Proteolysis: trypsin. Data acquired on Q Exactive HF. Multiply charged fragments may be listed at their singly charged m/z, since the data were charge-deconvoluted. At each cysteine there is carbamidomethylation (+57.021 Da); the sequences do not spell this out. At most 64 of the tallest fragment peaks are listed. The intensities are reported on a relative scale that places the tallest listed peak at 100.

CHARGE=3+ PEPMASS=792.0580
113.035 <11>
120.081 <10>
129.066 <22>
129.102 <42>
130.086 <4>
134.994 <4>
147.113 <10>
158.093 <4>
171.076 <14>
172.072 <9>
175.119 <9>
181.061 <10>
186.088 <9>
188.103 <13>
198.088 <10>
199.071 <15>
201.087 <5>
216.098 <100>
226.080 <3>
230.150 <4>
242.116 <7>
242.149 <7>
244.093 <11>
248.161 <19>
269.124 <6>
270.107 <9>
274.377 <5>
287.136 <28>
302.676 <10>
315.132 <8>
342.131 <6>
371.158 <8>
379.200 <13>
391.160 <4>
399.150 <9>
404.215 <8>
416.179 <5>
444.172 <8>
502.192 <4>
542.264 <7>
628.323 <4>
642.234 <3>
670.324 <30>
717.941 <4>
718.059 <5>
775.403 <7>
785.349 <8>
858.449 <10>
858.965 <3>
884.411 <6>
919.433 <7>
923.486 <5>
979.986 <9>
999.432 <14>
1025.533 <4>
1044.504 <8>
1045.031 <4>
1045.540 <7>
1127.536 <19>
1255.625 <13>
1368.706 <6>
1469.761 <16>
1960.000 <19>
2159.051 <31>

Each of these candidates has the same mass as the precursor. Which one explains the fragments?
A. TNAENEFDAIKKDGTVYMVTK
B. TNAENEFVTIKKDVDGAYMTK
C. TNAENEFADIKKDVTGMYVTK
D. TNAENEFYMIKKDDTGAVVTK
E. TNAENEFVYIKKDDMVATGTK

The answer is B.

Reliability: 99%
Ions assigned: y1 (147.113) | y2 (248.161) | y3 (379.200) | y4 (542.264) | y6 (670.324) | y7 (785.349) | y8 (884.411) | y9 (999.432) | y10 (1127.536) | y11 (1255.625) | y11++ (628.323) | y12 (1368.706) | y13 (1469.761) | y15++ (858.449) | y17++ (979.986) | y18++ (1044.504) | y19 (2159.051) | b2 (216.098) | b3 (287.136) | b4 (416.179) | y1-H2O (129.102) | y1-NH3 (130.086) | y2-H2O (230.150) | b2-H2O (198.088) | b2-NH3 (199.071) | b3-H2O (269.124) | b3-NH3 (270.107) | b4-NH3 (399.150) | b6-NH3 (642.234) | a2 (188.103) | int(GA) (129.066) | int(NA-CO) (158.093) | int(NA) (186.088) | int(AE) (201.087) | int(EN-H2O) (226.080) | int(EN) (244.093) | int(NEF) (391.160) | int(AENE) (444.172) | imm(F) (120.081)